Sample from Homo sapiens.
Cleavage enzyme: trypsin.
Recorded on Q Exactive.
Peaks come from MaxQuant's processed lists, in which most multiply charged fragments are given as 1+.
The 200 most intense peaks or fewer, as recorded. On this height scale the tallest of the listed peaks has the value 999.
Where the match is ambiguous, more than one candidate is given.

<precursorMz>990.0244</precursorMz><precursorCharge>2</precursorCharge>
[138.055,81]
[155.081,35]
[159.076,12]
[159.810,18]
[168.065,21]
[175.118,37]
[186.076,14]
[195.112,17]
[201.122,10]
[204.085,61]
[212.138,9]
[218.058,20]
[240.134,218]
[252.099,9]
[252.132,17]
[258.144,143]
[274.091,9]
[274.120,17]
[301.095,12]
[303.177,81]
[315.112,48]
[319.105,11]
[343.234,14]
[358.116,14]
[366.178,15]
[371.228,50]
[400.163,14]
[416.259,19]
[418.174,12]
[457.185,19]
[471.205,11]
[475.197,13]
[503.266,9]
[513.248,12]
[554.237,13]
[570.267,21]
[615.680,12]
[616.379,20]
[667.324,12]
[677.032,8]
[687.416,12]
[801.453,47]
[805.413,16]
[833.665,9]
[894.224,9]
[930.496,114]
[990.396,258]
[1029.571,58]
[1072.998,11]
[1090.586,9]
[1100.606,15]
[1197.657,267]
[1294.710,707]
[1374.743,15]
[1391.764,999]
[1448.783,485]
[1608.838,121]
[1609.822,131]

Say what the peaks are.
1391.764 (y14); 1294.710 (y13); 1448.783 (y15); 1197.657 (y12); 240.134 (b3-H2O); 258.144 (b3); 930.496 (y9); 303.177 (y3); 1029.571 (y10); 371.228 (b4); 315.112 (int(C(+57.02)GP)); 801.453 (y8); 175.118 (y1); 155.081 (int(GP)); 570.267 (b6-H2O); 616.379 (y6); 218.058 (int(C(+57.02)G)); 416.259 (y4); 274.120 (int(LC(+57.02))); 252.132 (int(GPP)); 195.112 (int(PP)); 1100.606 (y11); 1374.743 (y14-NH3); 343.234 (a4); 667.324 (b7-H2O); 159.076 (b2); 513.248 (b5-H2O); 687.416 (y7); 201.122 (int(TV))

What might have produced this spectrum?
GTVLC(+57.02)GPPPAVENASLIGAR
Est. probability: 0.99

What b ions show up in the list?
b2, b3 and b4.

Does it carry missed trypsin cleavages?
There are none.

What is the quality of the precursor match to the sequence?
m/z (calc) = 990.0226; error = +1.8 ppm.